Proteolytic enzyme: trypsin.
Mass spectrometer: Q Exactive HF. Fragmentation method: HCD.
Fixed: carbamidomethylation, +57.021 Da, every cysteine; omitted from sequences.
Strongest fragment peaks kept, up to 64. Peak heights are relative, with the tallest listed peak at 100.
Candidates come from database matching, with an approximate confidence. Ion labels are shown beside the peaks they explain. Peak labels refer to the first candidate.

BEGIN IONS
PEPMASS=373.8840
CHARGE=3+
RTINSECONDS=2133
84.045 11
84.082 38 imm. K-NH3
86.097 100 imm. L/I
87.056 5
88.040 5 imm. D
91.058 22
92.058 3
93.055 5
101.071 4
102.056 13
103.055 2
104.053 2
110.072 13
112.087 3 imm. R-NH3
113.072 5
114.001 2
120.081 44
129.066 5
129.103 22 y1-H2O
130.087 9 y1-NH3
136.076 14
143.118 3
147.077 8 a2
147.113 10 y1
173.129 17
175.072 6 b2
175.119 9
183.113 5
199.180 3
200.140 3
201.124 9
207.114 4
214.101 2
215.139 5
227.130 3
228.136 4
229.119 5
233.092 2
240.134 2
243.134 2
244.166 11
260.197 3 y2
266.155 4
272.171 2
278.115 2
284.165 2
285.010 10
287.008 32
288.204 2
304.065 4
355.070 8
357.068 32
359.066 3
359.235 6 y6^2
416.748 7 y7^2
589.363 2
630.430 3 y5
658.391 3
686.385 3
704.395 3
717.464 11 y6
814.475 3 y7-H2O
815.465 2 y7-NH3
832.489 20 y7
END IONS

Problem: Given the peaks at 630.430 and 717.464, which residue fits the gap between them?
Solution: It works out to 87.034, which fits serine (S) (residue mass 87.032).

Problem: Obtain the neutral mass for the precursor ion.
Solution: It comes to 1118.630 Da, via (m/z − 1.00728) × 3.

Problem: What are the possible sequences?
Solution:
1) SSLDSLRTLK, probability 99%

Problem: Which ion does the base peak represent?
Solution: mz=86.097; ion=imm. L/I; description=the immonium ion of leucine or isoleucine

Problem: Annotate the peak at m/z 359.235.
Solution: The annotation at m/z 359.235 is y6^2, which stands for the last 6 residues (SLRTLK), charge 2+.